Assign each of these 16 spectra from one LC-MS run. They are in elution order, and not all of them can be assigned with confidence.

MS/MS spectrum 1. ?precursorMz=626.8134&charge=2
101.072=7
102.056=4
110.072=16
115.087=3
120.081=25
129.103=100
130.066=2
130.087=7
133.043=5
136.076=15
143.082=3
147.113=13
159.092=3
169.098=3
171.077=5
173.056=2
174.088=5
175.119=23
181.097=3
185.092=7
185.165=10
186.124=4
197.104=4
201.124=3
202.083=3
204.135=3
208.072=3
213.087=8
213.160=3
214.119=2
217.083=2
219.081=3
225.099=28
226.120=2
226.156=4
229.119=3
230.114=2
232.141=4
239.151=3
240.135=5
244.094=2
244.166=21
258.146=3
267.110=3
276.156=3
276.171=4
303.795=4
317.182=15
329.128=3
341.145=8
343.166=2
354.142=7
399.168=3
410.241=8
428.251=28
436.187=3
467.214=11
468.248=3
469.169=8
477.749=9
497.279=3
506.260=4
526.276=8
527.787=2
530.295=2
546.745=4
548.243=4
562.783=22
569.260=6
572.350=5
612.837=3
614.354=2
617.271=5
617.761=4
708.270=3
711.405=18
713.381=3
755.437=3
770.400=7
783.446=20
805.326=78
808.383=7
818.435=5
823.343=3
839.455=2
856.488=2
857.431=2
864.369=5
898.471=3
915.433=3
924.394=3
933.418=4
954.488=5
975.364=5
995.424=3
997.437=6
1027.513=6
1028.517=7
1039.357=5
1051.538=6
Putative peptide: unassigned

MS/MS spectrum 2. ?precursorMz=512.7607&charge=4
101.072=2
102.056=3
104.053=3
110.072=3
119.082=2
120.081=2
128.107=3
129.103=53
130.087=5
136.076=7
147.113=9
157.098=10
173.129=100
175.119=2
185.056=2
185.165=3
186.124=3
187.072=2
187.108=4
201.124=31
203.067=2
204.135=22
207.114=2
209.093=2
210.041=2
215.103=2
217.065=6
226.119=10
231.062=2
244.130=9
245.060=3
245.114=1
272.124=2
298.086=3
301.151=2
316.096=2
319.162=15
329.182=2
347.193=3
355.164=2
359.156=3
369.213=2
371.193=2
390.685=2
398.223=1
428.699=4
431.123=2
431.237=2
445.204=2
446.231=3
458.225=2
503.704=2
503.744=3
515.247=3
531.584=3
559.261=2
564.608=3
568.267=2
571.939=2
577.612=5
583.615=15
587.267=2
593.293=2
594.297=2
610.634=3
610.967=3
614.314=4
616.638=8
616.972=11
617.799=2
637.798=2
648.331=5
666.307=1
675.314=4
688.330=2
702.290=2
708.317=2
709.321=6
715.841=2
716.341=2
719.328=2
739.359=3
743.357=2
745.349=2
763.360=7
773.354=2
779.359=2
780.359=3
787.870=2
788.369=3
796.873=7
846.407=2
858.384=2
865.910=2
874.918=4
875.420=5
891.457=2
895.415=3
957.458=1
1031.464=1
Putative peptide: unidentified

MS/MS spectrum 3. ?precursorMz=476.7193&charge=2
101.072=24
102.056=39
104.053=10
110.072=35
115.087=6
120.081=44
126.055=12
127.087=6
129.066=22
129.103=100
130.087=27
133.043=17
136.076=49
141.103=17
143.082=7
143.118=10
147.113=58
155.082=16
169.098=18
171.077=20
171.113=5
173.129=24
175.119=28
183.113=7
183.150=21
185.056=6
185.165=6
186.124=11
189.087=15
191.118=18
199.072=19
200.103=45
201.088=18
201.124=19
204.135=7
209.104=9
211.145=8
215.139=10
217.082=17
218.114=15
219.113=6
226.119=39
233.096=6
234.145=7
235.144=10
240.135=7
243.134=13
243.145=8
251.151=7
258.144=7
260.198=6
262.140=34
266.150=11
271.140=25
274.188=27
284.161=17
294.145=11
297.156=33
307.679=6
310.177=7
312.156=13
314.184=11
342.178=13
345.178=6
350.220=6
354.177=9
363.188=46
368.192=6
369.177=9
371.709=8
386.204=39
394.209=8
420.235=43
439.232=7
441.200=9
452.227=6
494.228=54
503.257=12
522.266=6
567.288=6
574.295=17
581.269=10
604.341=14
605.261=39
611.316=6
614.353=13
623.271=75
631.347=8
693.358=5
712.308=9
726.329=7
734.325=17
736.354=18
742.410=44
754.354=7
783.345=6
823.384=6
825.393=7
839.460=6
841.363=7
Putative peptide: ESIEMTDK
Certainty: almost certain
Mods: none | Calculated mass: 951.4219 Da | Bond coverage: 7 of 7
Assignments: 147.113 (y1); 262.140 (y2); 363.188 (y3); 494.228 (y4); 623.271 (y5); 736.354 (y6); 823.384 (y7); 217.082 (b2); 129.103 (y1-H2O); 130.087 (y1-NH3); 345.178 (y3-H2O); 605.261 (y5-H2O); 199.072 (b2-H2O); 312.156 (b3-H2O); 441.200 (b4-H2O); 102.056 (a1); 189.087 (a2); 104.053 (Imm-M)
Probably co-isolated: GAAAAPQPAQA (2+), giving 129.066 (b2); 200.103 (b3); 218.114 (y2); 271.140 (b4); 342.178 (b5); 386.204 (y4); 439.232 (b6); 567.288 (b7); 611.316 (y6)

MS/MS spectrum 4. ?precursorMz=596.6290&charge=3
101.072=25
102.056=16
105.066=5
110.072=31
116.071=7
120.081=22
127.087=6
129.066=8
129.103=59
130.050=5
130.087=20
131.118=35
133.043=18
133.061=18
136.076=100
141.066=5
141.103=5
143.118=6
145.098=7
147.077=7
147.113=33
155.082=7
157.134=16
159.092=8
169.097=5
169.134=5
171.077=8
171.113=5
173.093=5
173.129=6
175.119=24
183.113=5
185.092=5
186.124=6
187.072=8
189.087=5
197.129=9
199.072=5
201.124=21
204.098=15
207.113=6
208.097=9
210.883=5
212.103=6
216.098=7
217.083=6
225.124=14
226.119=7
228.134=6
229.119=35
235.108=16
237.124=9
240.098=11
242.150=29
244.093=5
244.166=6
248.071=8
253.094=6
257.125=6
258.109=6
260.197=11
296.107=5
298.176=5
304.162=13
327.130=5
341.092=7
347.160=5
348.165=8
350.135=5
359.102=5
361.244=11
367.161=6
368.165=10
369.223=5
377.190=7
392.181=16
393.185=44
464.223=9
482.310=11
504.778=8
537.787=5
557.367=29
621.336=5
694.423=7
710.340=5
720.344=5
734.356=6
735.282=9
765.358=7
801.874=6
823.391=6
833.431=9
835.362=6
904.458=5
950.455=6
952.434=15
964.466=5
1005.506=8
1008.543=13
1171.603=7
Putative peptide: LQQSC(cam)YGEQHPVTLK
Certainty: highly likely
Mods: carbamidomethylation on C5 | Calculated mass: 1786.8672 Da | Bond coverage: 8 of 14
Assignments: 147.113 (y1); 260.197 (y2); 361.244 (y3); 557.367 (y5); 694.423 (y6); 1008.543 (y9); 504.778 (y9++); 1171.603 (y10); 242.150 (b2); 129.103 (y1-H2O); 130.087 (y1-NH3); 765.358 (y13-NH3++); 225.124 (b2-NH3); 298.176 (PVT internal); 350.135 (YGE internal); 101.072 (Imm-Q); 102.056 (Imm-E); 110.072 (Imm-H); 133.043 (Imm-C(cam)); 136.076 (Imm-Y)

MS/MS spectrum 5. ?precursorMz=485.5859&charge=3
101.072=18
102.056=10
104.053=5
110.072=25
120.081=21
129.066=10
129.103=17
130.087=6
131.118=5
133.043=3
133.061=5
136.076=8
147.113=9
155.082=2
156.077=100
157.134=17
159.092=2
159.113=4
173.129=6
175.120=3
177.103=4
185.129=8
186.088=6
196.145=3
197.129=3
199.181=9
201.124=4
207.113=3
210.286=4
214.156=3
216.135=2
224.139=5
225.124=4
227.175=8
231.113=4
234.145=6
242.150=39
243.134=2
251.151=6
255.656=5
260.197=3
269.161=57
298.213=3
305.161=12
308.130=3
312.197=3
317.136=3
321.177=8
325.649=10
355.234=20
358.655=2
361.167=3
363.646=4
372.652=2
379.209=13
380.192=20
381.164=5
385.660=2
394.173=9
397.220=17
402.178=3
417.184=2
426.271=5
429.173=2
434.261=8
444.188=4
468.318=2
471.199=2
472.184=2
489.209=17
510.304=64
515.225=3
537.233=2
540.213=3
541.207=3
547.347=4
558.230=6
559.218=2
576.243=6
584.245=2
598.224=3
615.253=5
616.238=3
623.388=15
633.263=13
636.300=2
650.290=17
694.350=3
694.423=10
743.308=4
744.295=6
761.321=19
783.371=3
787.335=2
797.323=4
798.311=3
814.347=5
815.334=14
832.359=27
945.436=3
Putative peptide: unassigned

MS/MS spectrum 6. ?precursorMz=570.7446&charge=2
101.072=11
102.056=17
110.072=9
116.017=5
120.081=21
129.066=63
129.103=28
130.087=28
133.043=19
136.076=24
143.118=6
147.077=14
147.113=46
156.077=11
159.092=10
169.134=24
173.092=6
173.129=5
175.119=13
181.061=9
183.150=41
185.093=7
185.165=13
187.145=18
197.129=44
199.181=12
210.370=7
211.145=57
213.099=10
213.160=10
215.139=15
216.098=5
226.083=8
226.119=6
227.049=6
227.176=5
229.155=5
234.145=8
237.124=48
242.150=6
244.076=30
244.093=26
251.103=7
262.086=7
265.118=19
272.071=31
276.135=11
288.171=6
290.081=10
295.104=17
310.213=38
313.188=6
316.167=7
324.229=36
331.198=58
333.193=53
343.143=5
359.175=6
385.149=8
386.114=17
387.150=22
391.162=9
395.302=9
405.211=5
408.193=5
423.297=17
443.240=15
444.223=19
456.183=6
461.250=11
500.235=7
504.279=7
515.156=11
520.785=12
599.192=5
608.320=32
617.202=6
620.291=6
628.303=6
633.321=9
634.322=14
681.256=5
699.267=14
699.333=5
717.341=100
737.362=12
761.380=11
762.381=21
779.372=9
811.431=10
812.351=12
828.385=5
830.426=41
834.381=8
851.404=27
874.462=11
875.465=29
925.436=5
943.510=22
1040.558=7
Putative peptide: EC(cam)NEFQWK
Certainty: almost certain
Mods: carbamidomethylation on C2 | Calculated mass: 1139.4706 Da | Bond coverage: 6 of 7
Assignments: 147.113 (y1); 333.193 (y2); 461.250 (y3); 608.320 (y4); 737.362 (y5); 851.404 (y6); 290.081 (b2); 129.103 (y1-H2O); 130.087 (y1-NH3); 316.167 (y2-NH3); 443.240 (y3-H2O); 444.223 (y3-NH3); 834.381 (y6-NH3); 272.071 (b2-H2O); 386.114 (b3-H2O); 515.156 (b4-H2O); 102.056 (a1); 262.086 (a2); 391.162 (NEF internal); 101.072 (Imm-Q); 120.081 (Imm-F); 133.043 (Imm-C(cam)); 159.092 (Imm-W)

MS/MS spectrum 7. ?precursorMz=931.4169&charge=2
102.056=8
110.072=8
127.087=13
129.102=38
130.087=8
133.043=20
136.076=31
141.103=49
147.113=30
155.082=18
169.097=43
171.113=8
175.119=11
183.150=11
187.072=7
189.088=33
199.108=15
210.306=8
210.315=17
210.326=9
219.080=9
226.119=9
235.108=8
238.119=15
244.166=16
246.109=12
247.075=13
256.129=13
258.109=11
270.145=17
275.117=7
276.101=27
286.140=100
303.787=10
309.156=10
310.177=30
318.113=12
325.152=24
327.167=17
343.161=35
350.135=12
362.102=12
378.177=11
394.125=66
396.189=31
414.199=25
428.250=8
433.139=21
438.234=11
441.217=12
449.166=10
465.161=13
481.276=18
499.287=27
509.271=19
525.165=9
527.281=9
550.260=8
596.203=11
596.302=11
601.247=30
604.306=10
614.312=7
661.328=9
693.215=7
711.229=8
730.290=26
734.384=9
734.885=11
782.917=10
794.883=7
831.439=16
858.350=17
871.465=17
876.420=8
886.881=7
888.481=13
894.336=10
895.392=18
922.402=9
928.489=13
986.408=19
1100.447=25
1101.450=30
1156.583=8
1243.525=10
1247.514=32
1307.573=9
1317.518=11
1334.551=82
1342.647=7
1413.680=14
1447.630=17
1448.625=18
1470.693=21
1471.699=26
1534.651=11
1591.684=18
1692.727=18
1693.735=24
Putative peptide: unassigned

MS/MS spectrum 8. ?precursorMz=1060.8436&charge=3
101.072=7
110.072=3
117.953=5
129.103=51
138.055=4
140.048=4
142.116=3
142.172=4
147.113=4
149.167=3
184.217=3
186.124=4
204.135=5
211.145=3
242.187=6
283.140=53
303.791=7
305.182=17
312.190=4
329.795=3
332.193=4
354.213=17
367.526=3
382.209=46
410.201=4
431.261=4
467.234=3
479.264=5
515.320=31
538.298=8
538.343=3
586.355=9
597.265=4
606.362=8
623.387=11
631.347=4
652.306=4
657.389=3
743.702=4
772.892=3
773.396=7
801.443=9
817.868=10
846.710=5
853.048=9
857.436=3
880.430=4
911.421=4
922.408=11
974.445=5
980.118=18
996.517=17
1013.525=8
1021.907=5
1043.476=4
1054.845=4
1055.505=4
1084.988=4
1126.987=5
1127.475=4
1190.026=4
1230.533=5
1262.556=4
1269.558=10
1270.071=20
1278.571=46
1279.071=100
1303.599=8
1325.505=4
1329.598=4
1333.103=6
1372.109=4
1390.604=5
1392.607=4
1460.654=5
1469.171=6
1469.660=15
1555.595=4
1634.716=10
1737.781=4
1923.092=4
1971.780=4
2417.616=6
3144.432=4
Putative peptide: no peptide assigned

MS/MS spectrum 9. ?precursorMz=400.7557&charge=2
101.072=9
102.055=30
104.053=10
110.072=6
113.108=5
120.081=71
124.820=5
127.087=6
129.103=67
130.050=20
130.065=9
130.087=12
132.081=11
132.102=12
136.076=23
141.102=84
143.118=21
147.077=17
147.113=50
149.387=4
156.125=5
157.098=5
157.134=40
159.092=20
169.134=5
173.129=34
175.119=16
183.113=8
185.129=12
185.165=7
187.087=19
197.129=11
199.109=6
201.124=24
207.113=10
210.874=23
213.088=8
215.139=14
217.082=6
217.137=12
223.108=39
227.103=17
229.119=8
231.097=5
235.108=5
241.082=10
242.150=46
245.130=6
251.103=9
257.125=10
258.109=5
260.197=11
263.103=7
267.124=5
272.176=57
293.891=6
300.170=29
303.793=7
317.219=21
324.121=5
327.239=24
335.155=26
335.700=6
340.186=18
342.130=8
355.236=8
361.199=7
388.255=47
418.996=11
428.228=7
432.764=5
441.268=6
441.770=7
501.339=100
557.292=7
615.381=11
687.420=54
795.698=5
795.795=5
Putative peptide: LWIAGIK
Certainty: highly likely
Mods: none | Calculated mass: 799.4956 Da | Bond coverage: 6 of 6
Assignments: 147.113 (y1); 260.197 (y2); 317.219 (y3); 388.255 (y4); 501.339 (y5); 687.420 (y6); 300.170 (b2); 129.103 (y1-H2O); 130.087 (y1-NH3); 335.700 (y6-NH3++); 272.176 (a2); 242.150 (IAG internal); 355.236 (IAGI internal); 428.228 (WIAG internal); 159.092 (Imm-W)

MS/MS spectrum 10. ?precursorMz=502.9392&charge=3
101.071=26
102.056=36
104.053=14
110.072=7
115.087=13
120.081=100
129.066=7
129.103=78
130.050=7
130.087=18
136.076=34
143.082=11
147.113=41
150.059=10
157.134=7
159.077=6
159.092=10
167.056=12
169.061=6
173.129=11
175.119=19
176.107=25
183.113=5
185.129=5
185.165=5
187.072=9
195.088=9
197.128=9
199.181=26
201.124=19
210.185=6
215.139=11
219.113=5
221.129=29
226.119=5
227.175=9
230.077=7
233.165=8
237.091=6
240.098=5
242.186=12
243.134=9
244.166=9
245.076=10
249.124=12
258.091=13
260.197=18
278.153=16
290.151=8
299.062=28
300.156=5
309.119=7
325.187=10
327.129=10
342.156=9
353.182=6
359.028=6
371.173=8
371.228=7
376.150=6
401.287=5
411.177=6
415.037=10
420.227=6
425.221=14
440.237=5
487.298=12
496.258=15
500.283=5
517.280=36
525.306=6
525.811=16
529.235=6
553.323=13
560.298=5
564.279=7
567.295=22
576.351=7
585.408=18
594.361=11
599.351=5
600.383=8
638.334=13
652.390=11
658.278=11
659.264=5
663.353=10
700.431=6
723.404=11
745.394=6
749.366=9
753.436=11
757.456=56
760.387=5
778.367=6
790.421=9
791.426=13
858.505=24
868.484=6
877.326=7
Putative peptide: EGALKLEQAAAFMK
Certainty: almost certain
Mods: none | Calculated mass: 1505.7912 Da | Bond coverage: 7 of 13
Assignments: 147.113 (y1); 278.153 (y2); 425.221 (y3); 496.258 (y4); 567.295 (y5); 638.334 (y6); 187.072 (b2); 129.103 (y1-H2O); 130.087 (y1-NH3); 749.366 (y7-NH3); 560.298 (y10-NH3++); 169.061 (b2-H2O); 240.098 (b3-H2O); 353.182 (b4-H2O); 594.361 (b6-H2O); 723.404 (b7-H2O); 102.056 (a1); 159.077 (a2); 290.151 (AAF internal); 371.228 (KLE internal); 101.071 (Imm-Q); 104.053 (Imm-M); 120.081 (Imm-F)

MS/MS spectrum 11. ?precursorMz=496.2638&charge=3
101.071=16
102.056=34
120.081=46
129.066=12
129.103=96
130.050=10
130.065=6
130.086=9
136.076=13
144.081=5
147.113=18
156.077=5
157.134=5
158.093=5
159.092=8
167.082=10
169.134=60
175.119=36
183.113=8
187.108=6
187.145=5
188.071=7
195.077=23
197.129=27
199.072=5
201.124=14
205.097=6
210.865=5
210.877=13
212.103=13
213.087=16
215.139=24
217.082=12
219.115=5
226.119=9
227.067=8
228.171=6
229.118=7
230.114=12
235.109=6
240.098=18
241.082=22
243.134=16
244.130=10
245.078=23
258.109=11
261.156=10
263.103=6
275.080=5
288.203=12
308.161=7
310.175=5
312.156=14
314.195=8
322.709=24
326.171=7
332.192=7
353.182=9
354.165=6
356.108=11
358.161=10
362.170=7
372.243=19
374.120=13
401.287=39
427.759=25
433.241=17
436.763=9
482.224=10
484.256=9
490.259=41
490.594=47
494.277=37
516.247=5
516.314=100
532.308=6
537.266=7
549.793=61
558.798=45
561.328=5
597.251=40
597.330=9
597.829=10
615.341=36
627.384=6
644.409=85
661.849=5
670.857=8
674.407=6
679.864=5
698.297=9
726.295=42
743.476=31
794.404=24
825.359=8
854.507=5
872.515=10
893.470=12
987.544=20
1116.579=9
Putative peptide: unassigned

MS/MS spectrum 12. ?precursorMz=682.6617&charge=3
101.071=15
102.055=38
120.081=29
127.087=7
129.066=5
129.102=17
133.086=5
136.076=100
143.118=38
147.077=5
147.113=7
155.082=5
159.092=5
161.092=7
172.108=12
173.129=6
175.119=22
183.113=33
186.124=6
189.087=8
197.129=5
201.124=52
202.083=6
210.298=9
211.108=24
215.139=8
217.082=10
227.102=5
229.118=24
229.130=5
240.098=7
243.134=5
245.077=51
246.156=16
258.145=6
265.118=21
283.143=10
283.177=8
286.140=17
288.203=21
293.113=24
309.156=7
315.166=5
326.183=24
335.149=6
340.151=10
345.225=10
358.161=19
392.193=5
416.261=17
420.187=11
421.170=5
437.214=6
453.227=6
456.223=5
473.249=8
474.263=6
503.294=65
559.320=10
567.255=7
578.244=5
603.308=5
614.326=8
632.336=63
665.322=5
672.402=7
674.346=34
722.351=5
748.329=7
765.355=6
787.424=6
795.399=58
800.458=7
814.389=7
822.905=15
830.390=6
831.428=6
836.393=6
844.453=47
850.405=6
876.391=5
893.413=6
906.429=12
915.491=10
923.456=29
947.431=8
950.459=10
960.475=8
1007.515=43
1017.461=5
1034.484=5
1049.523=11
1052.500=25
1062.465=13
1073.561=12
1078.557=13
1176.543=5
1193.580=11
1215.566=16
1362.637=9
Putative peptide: unknown

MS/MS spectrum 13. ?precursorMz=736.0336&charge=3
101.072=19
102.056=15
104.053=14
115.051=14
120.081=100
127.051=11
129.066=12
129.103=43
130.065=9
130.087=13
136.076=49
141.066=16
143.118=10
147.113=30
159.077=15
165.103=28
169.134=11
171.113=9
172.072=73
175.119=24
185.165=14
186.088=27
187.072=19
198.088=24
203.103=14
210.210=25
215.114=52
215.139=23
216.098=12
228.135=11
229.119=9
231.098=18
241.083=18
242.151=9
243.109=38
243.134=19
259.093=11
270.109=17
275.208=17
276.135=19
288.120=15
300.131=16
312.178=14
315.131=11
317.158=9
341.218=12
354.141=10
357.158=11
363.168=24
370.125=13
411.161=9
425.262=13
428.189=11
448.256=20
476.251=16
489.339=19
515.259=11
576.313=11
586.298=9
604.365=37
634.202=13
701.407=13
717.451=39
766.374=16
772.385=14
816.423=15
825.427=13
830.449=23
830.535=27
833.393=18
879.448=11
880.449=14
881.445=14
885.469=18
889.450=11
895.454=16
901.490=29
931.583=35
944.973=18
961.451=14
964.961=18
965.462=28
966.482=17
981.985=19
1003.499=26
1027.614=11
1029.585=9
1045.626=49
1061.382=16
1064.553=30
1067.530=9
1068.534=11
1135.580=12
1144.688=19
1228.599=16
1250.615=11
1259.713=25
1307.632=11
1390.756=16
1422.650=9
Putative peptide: none found

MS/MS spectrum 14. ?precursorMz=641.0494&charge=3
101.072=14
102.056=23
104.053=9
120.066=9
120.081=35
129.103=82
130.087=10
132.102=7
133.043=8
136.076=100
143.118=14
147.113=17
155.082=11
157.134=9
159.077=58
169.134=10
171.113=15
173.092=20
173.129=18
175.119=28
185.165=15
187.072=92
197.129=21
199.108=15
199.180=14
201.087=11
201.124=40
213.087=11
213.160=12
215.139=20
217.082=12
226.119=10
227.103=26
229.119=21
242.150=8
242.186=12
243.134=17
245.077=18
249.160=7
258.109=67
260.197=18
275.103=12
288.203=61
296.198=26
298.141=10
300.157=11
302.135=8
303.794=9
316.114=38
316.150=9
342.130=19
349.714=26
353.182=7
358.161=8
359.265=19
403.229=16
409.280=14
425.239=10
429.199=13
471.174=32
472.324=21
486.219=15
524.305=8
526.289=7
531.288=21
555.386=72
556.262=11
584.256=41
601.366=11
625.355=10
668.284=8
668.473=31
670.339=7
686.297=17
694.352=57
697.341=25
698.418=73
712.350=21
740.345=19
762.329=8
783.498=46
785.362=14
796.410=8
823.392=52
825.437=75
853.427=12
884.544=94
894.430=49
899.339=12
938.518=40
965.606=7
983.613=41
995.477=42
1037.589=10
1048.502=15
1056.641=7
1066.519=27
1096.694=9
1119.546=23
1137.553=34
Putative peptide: IKPEDEIIVTDLPVVLK
Certainty: almost certain
Mods: none | Calculated mass: 1920.1183 Da | Bond coverage: 11 of 16
Assignments: 147.113 (y1); 260.197 (y2); 359.265 (y3); 555.386 (y5); 668.473 (y6); 783.498 (y7); 884.544 (y8); 983.613 (y9); 1096.694 (y10); 242.186 (b2); 712.350 (b6); 825.437 (b7); 938.518 (b8); 1037.589 (b9); 129.103 (y1-H2O); 130.087 (y1-NH3); 965.606 (y9-H2O); 296.198 (PVV internal); 298.141 (VTD-H2O internal); 316.150 (VTD internal); 342.130 (PED internal); 358.161 (DEI internal); 409.280 (LPVV internal); 425.239 (DLPV internal); 471.174 (PEDE internal); 584.256 (PEDEI internal); 697.341 (PEDEII internal); 102.056 (Imm-E)

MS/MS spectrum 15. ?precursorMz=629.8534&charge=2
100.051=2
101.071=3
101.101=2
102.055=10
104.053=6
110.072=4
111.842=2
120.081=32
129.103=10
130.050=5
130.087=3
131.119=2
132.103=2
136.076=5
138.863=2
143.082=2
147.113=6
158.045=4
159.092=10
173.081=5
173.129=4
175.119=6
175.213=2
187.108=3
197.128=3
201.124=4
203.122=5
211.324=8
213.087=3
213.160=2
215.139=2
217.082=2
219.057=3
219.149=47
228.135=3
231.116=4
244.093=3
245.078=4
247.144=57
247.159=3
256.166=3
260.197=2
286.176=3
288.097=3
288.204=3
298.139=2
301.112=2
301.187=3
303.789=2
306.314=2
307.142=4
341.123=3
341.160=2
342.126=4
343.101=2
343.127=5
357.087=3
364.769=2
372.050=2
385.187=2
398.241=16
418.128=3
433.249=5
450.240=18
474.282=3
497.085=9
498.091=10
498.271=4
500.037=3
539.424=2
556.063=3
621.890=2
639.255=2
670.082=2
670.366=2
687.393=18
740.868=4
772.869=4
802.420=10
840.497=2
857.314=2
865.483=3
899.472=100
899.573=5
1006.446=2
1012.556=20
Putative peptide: no peptide assigned

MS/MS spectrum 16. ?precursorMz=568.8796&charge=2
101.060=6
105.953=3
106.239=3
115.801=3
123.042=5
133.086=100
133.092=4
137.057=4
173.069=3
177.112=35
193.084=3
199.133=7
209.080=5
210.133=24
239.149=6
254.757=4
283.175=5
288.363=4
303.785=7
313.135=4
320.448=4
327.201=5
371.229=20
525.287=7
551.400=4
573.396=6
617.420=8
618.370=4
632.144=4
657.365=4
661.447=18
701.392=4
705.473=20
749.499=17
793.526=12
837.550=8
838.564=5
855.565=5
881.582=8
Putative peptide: unassigned

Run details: In terms of species, the sample is from Actinia fragacea. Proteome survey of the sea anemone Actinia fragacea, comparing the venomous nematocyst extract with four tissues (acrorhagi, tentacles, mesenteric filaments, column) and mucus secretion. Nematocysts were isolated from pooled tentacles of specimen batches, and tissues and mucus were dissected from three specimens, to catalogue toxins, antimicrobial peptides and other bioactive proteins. The peptides come from proteins digested with trypsin. Recorded with HCD fragmentation (instrument: Q Exactive HF).